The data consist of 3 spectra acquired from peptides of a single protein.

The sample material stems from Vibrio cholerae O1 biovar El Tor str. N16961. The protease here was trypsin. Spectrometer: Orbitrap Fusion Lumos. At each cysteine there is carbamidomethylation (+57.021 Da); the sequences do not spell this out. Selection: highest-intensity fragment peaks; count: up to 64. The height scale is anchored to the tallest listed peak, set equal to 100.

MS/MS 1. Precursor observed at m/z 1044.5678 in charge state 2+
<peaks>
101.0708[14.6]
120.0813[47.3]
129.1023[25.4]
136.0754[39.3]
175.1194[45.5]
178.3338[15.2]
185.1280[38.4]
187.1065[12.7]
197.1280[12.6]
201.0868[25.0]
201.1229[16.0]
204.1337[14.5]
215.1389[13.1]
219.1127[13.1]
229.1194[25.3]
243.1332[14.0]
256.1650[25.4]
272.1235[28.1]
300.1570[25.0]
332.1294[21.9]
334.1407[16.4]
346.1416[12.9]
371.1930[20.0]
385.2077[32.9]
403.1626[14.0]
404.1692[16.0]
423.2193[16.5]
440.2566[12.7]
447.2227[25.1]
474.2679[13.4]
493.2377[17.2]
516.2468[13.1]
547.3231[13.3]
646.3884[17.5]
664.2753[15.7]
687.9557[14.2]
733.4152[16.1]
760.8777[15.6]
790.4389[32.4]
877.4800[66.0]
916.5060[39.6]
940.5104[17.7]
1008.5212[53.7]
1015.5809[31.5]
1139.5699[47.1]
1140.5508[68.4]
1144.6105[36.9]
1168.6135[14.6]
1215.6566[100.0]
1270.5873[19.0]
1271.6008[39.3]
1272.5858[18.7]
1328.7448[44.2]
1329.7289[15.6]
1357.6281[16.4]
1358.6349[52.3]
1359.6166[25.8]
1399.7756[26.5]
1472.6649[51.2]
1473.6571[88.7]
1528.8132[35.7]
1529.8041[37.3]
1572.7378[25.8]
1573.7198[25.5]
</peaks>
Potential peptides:
#1 LDAFIEAIAEVTEVIEVAR (prob. 99%)
Matched peaks: 1215.66 -> y11 | 120.08 -> Imm-F | 175.12 -> y1 | 1328.74 -> y12 | 916.51 -> y8 | 1529.80 -> y14 iso1 | 1144.61 -> y10 | 1528.81 -> y14 | 1015.58 -> y9 | 1399.78 -> y13 | 229.12 -> b2 | 447.22 -> b4 | 300.16 -> b3 | 334.14 -> internal-DAF | 201.12 -> a2 | 474.27 -> y4
Likely co-fragmented peptide: IAAEMVDSMMMSGSVSAITR, charge 2, m/z 1043.98; its peaks: 185.13 -> b2 | 256.17 -> b3 | 385.21 -> b4 | 516.25 -> b5 | 547.32 -> y5 | 646.39 -> y6 | 733.42 -> y7 | 790.44 -> y8 | 877.48 -> y9 | 1008.52 -> y10 | 1270.59 -> y12 | 1357.63 -> y13

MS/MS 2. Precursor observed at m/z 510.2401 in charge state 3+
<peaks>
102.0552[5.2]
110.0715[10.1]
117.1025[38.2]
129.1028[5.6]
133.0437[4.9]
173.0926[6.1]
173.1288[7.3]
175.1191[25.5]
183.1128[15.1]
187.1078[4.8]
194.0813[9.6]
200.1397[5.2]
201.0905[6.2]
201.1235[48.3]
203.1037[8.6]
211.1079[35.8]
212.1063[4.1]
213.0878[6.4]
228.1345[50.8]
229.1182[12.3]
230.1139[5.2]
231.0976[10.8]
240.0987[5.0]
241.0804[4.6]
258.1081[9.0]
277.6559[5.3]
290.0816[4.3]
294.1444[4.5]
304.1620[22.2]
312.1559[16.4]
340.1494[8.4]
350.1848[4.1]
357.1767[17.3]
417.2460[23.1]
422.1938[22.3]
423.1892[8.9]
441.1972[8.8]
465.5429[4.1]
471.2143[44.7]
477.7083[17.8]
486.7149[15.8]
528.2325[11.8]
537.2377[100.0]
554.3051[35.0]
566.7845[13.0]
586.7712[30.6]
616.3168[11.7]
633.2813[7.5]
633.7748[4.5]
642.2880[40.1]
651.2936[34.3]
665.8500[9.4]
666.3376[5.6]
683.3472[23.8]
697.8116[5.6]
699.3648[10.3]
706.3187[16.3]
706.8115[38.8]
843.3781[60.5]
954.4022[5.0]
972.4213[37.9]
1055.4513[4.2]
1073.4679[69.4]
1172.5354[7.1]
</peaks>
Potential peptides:
#1 VQEVTECEHIER (prob. 99%)
Matched peaks: 537.24 -> y8^2 | 1073.47 -> y8 | 843.38 -> y6 | 228.13 -> b2 | 201.12 -> internal-VT | 642.29 -> y10-H2O^2 | 706.81 -> y11-NH3^2 | 972.42 -> y7 | 211.11 -> b2-NH3 | 554.31 -> y4 | 651.29 -> y10^2 | 586.77 -> y9^2 | 175.12 -> y1 | 683.35 -> y5 | 417.25 -> y3 | 422.19 -> y6^2 | 304.16 -> y2 | 477.71 -> y7-H2O^2 | 357.18 -> b3 | 706.32 -> y11-H2O^2 | 486.71 -> y7^2 | 183.11 -> internal-VT-H2O | 229.12 -> internal-EV | 528.23 -> y8-H2O^2 | 231.10 -> internal-TE | 110.07 -> Imm-H | 258.11 -> internal-QE | 203.10 -> internal-TE-CO | 340.15 -> b3-NH3 | 173.13 -> internal-VT-CO | 1172.54 -> y9 | 213.09 -> internal-TE-H2O | 277.66 -> y4^2 | 200.14 -> a2 | 102.06 -> Imm-E | 230.11 -> internal-QE-CO | 240.10 -> internal-QE-H2O | 954.40 -> y7-H2O | 133.04 -> Imm-C(cam) | 290.08 -> internal-EC | 1055.45 -> y8-H2O

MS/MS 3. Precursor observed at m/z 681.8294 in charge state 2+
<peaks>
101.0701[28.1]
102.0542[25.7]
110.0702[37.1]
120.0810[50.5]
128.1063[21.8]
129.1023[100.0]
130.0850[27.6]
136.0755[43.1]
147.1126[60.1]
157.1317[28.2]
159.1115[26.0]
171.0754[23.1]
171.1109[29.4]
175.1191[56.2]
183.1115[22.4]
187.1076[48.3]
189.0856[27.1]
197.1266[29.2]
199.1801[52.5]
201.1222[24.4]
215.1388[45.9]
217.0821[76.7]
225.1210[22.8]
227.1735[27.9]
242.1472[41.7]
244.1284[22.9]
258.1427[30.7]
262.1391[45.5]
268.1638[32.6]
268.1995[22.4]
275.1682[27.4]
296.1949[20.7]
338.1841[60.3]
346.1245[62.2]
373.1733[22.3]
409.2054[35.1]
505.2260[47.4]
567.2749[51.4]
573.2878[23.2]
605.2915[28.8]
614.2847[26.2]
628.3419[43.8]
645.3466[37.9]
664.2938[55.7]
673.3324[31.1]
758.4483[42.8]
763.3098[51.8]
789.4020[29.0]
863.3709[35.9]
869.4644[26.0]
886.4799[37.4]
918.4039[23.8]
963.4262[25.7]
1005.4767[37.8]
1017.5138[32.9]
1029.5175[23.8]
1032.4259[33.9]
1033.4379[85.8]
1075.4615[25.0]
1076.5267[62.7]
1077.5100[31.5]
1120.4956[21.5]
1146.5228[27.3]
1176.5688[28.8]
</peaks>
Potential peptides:
#1 TDEMQLEQIQK (prob. 99%)
Matched peaks: 129.10 -> y1-H2O | 217.08 -> b2 | 346.12 -> b3 | 147.11 -> y1 | 628.34 -> y5-NH3 | 758.45 -> y6 | 645.35 -> y5 | 258.14 -> y2-NH3 | 101.07 -> Imm-Q | 130.09 -> y1-NH3 | 275.17 -> y2 | 189.09 -> a2 | 869.46 -> y7-NH3 | 102.05 -> Imm-E

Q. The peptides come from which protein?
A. Acetolactate synthase small subunit (VC_2482, Q9KP91).

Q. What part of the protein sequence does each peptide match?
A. TDEMQLEQIQK (52-62), VQEVTECEHIER (73-84), LDAFIEAIAEVTEVIEVAR (131-149).

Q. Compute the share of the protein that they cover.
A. Together they cover 42 out of 164 residues (26%).